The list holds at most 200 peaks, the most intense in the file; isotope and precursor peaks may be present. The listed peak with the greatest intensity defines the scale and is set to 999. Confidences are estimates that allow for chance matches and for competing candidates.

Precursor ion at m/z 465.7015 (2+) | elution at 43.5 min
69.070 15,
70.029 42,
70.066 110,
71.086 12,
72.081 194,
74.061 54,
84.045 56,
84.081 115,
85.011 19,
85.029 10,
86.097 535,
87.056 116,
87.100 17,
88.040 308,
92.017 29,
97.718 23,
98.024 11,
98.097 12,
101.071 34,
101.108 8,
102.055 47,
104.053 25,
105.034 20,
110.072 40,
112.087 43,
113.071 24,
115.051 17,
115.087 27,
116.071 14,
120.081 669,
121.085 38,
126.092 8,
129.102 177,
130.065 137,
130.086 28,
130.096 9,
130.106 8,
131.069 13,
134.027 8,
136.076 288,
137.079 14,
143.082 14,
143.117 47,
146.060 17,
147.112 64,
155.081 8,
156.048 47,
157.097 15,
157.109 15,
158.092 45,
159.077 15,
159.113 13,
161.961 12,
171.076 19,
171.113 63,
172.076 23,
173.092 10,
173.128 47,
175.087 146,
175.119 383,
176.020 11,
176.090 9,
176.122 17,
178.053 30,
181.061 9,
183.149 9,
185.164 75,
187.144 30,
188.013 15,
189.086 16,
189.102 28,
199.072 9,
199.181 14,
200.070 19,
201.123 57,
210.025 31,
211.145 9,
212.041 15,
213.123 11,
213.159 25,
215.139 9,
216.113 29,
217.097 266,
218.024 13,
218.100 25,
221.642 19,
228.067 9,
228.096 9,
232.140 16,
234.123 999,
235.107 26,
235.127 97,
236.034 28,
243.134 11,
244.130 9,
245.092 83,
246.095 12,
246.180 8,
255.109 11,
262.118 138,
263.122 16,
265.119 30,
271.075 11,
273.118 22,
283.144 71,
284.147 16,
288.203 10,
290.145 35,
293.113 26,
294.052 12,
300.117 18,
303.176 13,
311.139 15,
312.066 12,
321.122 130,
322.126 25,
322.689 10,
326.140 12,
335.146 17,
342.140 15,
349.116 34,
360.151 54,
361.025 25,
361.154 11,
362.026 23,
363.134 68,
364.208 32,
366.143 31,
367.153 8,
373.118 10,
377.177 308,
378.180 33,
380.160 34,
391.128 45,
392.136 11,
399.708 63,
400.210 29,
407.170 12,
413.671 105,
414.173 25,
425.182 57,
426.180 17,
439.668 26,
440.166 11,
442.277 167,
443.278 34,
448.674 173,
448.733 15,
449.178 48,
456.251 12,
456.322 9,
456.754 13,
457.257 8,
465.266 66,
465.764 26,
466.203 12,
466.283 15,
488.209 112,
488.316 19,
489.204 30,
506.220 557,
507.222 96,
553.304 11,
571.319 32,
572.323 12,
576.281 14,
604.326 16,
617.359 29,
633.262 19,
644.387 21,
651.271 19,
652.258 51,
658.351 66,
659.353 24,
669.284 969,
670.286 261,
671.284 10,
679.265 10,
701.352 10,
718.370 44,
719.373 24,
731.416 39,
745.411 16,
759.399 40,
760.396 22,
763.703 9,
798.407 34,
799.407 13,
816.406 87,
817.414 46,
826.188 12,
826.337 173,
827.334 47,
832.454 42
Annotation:
175.12: y1
290.15: y2
377.18: y3
506.22: y4
669.28: y5
335.15: y5^2
262.12: b2
425.18: b3
157.11: y1-H2O
158.09: y1-NH3
273.12: y2-NH3
360.15: y3-NH3
488.21: y4-H2O
651.27: y5-H2O
652.26: y5-NH3
326.14: y5-H2O^2
245.09: b2-NH3
407.17: b3-H2O
87.06: a1
234.12: a2
265.12: int. YE-CO
283.14: int. FY-CO
293.11: int. YE
311.14: int. FY
84.05: immonium E-H2O
88.04: immonium D
102.06: immonium E
112.09: immonium R-NH3
120.08: immonium F
136.08: immonium Y
121.09: immonium F M+1
137.08: immonium Y M+1
176.12: y1 M+1
235.13: a2 M+1
246.10: b2-NH3 M+1
263.12: b2 M+1
284.15: int. FY-CO M+1
361.15: y3-NH3 M+1
378.18: y3 M+1
507.22: y4 M+1
670.29: y5 M+1
671.28: y5 M+2
First choice: NFYESDR (prob. 99%)
Modified residues: none
Mass error: +0.6 ppm
Share of listed intensity explained: 52%
Cleavages seen: 5 of 6
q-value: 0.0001
Likely co-fragmented peptide: IGTSEPIGR [z=2] - b2 171.11, y2 232.14, y4 442.28, y5 571.32, y6 658.35, y7 759.40

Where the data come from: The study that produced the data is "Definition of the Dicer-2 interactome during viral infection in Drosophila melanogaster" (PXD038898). The origin of the sample is Drosophila melanogaster. Whole flies lysed, anti-GFP immunoprecipitation (uMACS), methanol/ammonium acetate precipitation, reduction-alkylation, trypsin digestion; nanoLC C18 reversed-phase, Q Exactive Plus, positive mode DDA, HCD; spectral counting. Sample details: material: whole adult flies; extract: anti-GFP immunoprecipitate. enzyme=trypsin.